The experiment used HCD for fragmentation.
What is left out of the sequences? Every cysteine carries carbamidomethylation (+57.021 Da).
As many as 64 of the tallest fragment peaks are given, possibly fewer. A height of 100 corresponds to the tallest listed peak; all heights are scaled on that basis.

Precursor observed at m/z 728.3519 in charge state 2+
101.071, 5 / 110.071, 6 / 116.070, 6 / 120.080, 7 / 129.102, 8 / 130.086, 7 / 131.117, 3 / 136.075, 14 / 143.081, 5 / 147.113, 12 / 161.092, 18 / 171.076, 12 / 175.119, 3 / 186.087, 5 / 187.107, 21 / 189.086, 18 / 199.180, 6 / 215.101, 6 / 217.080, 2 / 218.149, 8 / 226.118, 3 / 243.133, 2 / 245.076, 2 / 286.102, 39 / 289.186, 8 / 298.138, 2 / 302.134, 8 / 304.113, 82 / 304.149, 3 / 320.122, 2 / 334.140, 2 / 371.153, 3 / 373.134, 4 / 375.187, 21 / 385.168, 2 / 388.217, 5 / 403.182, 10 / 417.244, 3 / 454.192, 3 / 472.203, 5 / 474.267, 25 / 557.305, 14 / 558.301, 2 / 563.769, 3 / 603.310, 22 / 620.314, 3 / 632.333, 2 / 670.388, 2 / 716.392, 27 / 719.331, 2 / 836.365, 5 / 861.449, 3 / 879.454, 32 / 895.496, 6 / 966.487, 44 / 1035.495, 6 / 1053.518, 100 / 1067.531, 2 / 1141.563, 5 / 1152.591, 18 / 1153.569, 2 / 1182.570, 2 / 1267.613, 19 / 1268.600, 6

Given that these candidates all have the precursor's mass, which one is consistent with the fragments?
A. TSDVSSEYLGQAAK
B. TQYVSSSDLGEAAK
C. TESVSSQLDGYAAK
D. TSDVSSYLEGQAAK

Answer: D

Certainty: 0.99
Peak assignments: 147.113 = y1; 218.149 = y2; 289.186 = y3; 417.244 = y4; 474.267 = y5; 603.310 = y6; 716.392 = y7; 879.454 = y8; 966.487 = y9; 1053.518 = y10; 1152.591 = y11; 1267.613 = y12; 189.086 = b2; 304.113 = b3; 403.182 = b4; 129.102 = y1-H2O; 130.086 = y1-NH3; 861.449 = y8-H2O; 171.076 = b2-H2O; 286.102 = b3-H2O; 385.168 = b4-H2O; 472.203 = b5-H2O; 161.092 = a2; 375.187 = a4; 143.081 = int(AA); 186.087 = int(GQ); 187.107 = int(VS); 215.101 = int(DV); 243.133 = int(LE); 302.134 = int(SDV); 101.071 = imm Q; 136.075 = imm Y